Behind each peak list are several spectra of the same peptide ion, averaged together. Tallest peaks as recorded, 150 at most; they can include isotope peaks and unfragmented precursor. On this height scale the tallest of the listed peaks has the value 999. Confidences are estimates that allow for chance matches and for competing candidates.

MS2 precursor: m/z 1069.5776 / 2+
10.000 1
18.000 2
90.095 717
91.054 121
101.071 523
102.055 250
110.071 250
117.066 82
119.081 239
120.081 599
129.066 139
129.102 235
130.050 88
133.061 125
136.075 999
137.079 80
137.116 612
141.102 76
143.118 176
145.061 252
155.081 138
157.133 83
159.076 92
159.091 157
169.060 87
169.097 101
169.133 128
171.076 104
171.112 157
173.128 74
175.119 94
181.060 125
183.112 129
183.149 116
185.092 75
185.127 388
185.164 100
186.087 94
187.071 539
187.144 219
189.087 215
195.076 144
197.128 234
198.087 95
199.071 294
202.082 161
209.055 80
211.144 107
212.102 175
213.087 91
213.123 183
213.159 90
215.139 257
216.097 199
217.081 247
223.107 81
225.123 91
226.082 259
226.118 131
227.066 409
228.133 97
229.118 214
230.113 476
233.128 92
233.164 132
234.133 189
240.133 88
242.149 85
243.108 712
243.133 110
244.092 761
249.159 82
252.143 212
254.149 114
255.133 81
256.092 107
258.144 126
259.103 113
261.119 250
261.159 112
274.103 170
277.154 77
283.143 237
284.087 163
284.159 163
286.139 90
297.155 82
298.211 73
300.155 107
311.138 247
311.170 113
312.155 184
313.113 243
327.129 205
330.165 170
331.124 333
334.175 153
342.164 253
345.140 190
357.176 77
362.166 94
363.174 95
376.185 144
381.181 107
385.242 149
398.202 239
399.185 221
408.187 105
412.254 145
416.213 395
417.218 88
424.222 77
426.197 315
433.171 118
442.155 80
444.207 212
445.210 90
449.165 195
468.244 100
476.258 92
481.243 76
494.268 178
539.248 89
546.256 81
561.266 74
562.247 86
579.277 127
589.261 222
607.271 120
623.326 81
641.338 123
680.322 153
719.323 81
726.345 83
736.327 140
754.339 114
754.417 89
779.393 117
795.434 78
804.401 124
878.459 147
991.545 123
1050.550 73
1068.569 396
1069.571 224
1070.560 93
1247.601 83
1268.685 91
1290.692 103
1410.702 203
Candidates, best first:
1. NSGLASQVISLPPFQVDLSR[Label:13C(6)15N(4)] | 60%
2. ITGLSAEQMQALRQPLPER | 5%
3. something else | 35%
Annotated peaks under the best match:
y1+ 185.127
y3+ 385.242
y11+ 1268.685
b2+ 202.082
b3+ 259.103
y2-H2O+ 254.149
y2-NH3+ 255.133
y9-H2O+ 1050.550
b5-NH3+ 426.197
prec++ 1069.571
Q immonium 101.071
F immonium 120.081

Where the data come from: The material is from Escherichia coli. Fragmentation used: HCD.